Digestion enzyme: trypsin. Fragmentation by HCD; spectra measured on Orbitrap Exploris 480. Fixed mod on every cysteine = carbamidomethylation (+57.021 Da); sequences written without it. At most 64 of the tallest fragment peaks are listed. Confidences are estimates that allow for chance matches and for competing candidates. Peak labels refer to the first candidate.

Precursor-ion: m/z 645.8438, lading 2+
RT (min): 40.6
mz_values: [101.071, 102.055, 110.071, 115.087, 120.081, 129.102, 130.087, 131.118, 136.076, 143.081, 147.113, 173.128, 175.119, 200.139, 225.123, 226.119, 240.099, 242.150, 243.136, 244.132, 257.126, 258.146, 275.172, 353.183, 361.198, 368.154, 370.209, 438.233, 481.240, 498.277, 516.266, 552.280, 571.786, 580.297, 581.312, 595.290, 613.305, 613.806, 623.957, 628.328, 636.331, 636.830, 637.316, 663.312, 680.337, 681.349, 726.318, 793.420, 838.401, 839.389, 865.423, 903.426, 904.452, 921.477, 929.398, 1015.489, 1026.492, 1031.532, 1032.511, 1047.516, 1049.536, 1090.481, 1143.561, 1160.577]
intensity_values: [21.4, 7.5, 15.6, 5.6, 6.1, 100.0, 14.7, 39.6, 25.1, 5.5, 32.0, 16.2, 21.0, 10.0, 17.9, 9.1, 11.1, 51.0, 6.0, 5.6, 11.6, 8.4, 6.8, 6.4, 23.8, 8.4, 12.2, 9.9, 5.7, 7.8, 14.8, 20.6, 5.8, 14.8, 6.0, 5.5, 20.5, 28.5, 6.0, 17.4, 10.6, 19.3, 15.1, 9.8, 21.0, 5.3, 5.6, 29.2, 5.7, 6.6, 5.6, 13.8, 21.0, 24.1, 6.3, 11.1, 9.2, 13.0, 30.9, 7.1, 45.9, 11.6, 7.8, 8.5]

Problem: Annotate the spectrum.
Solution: y_1 147.113, y_2 275.172, y_3 438.233, y_4 552.280, y_5 680.337, y_6 793.420, y_7 921.477, y_8 1049.536, b_2 242.150, b_3 370.209, y_1-H2O 129.102, y_1-NH3 130.087, y_2-NH3 258.146, y_5-NH3 663.312, y_7-NH3 904.452, y_8-NH3 1032.511, y_9-NH3 1160.577, b_2-NH3 225.123, b_3-NH3 353.183, b_4-NH3 481.240, internal QQ 257.126, imm(Q) 101.071, imm(Y) 136.076

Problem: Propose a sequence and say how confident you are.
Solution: LQQQLQNYQK
Confidence in the match: 99%

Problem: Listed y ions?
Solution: y1, y2, y3, y4, y5, y6, y7 and y8.

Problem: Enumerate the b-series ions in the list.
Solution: b2 and b3.